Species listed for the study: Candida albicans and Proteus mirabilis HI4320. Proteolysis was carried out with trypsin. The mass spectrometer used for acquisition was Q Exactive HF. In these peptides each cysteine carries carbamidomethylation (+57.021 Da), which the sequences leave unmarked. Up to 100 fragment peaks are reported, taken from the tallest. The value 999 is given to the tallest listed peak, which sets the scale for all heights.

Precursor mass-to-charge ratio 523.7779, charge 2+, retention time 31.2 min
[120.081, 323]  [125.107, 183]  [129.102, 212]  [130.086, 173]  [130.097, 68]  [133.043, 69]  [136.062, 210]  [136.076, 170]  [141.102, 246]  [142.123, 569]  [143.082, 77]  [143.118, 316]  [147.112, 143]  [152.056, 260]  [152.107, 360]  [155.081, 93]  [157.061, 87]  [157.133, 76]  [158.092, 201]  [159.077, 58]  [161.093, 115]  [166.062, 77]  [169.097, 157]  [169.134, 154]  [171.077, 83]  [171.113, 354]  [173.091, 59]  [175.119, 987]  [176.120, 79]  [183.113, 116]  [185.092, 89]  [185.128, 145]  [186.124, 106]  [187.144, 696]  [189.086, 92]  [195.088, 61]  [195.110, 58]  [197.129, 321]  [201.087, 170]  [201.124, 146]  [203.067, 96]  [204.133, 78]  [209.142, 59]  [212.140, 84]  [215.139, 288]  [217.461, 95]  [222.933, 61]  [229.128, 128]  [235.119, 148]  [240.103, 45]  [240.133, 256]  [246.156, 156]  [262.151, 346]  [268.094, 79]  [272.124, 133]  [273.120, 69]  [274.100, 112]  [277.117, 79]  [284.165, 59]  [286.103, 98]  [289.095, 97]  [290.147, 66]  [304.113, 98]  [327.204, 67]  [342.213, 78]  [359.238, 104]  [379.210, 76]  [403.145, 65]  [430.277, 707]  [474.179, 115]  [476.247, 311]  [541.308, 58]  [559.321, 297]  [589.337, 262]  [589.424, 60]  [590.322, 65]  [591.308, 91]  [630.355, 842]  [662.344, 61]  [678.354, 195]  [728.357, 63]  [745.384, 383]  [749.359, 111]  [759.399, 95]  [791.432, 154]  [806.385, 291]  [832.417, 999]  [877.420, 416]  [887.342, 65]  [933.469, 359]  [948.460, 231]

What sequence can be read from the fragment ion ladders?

Precursor: m/z 523.7779; charge: 2+; neutral mass: 1045.541 Da.

y-ion series, C-terminus onward, starting at 19.018 (water plus a proton):
y1 175.119: +156.101 = R
y2 246.156: +71.037 = A
y3 359.238: +113.082 = L/I
y4 430.277: +71.039 = A
y5 559.321: +129.044 = E
y6 630.355: +71.034 = A
y7 745.384: +115.029 = D
y8 832.417: +87.033 = S
y9 933.469: +101.052 = T
Subtract the last y ion from the whole peptide (MH+): 113.08 = L/I

For the matched peptide, LTSDAEALAR, the calculated mass is 1045.540 Da. These steps cannot tell L from I.

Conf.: 0.99
Assigned peaks:
  158.09 y1-NH3
  175.12 y1
  176.12 y1 M+1
  187.14 a2
  197.13 b2-H2O
  215.14 b2
  229.13 y2-NH3
  246.16 y2
  272.12 AEA internal
  286.10 TSD-H2O internal
  304.11 TSD internal
  342.21 y3-NH3
  359.24 y3
  403.15 SDAE internal
  430.28 y4
  541.31 y5-H2O
  559.32 y5
  630.36 y6
  728.36 y7-NH3
  745.38 y7
  832.42 y8
  933.47 y9